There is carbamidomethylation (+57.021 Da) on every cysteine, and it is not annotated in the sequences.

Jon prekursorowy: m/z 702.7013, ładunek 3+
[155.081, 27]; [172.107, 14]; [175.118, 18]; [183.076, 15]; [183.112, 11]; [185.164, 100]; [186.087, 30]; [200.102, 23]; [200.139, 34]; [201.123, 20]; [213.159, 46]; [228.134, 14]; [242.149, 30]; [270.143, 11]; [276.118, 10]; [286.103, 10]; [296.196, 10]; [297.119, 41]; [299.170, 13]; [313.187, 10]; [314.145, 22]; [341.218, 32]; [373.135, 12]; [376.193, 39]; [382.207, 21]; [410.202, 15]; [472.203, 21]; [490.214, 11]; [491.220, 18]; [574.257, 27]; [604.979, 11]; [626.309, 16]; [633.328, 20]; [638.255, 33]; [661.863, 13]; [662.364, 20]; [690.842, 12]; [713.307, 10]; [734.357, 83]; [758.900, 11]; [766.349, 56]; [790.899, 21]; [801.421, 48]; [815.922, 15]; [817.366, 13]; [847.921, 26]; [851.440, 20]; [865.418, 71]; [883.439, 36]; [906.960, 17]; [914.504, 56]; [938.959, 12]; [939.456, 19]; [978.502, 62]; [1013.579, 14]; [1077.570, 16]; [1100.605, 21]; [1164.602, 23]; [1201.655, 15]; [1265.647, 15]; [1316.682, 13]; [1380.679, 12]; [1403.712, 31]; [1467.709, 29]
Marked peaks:
internal QA-CO 172.11
y1 175.12
internal IS-H2O 183.11
a2 185.16
internal AN 186.09
internal QA 200.10
internal NI-CO 200.14
internal IS 201.12
b2 213.16
internal NI 228.13
internal LQ 242.15
internal ANI 299.17
internal LQA 313.19
internal QAN 314.15
b3 341.22
y3 376.19
y4 491.22
y5-CH4SO 574.26
y11++ 633.33
y5 638.26
y12++ 690.84
y13++ 734.36
y14-CH4SO++ 758.90
y6 766.35
y14++ 790.90
y7-CH4SO 801.42
y15-CH4SO++ 815.92
y15++ 847.92
y16-CH4SO++ 851.44
y7 865.42
y16++ 883.44
y8-CH4SO 914.50
y17-NH3++ 938.96
y17-NH3++ isotope 939.46
y8 978.50
y9 1077.57
y10-CH4SO 1100.61
y10 1164.60
y11-CH4SO 1201.66
y11 1265.65
y12-CH4SO 1316.68
y12 1380.68
y13-CH4SO 1403.71
y13 1467.71
Match: VLQANISDTSVIVKM(ox)DNSR
Posterior probability: 0.99
Mods: oxidation on M15
Theoretical neutral mass: 2105.0787 Da
Precursor error: +1.6 ppm
Share of listed intensity explained: 80%
Bonds covered: 16 of 18
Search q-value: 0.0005
Residues whose order the peaks leave open: V1-L2, N17-S18

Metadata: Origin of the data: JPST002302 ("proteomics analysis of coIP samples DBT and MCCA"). Taxonomy: Mus musculus. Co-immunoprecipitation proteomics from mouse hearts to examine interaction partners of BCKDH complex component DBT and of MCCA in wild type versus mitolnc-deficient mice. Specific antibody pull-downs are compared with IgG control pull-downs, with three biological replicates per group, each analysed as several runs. The sample: treatment: anti-MCCA antibody pull-down. Protease for the digest: trypsin. These are HCD spectra acquired on Q Exactive.